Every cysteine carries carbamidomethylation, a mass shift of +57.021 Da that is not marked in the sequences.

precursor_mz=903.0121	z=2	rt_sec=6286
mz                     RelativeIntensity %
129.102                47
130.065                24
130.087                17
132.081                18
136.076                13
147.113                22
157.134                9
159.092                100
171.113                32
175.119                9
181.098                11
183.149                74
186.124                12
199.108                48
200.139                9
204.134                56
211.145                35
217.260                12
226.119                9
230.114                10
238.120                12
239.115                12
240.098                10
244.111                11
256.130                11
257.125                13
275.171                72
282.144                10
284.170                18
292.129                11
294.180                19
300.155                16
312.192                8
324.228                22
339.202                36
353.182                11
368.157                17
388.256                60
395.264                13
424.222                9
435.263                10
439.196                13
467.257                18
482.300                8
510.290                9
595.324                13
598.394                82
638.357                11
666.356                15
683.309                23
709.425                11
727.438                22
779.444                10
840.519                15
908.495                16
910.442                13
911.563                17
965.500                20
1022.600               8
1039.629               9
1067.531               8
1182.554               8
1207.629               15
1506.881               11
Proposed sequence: TPTPIQQQAIEPILAGK - confident
Error: +0.1 ppm
From protein: ATP-dependent RNA helicase RhlE (rhlE, B4ESW0)
Organism: Proteus mirabilis
Order taken from the database: T1-P2, P4-I5, P12-I13
Peak assignments: 147.113 = y1, 204.134 = y2, 275.171 = y3, 388.256 = y4, 598.394 = y6, 727.438 = y7, 840.519 = y8, 911.563 = y9, 1039.629 = y10, 199.108 = b2, 300.155 = b3, 510.290 = b5, 638.357 = b6, 965.500 = b9, 1207.629 = b11, 129.102 = y1-H2O, 130.087 = y1-NH3, 186.124 = y2-H2O, 709.425 = y7-H2O, 1022.600 = y10-NH3, 181.098 = b2-H2O, 282.144 = b3-H2O, 171.113 = a2, 482.300 = a5, 183.149 = int. PI-CO, 211.145 = int. PI, 257.125 = int. QQ, 294.180 = int. TPI-H2O, 312.192 = int. TPI, 324.228 = int. PIL, 339.202 = int. PIQ, 395.264 = int. PILA, 595.324 = int. PIQQQ, 666.356 = int. PIQQQA

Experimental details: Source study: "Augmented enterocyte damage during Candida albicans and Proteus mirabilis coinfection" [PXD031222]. Organisms in this study: Candida albicans and Proteus mirabilis HI4320. Sample conditions: strain: HI4320; medium: KBM cell culture medium; treatment: none (unconditioned medium); time: 5 h. For digestion, trypsin was used. Data acquired on Q Exactive HF.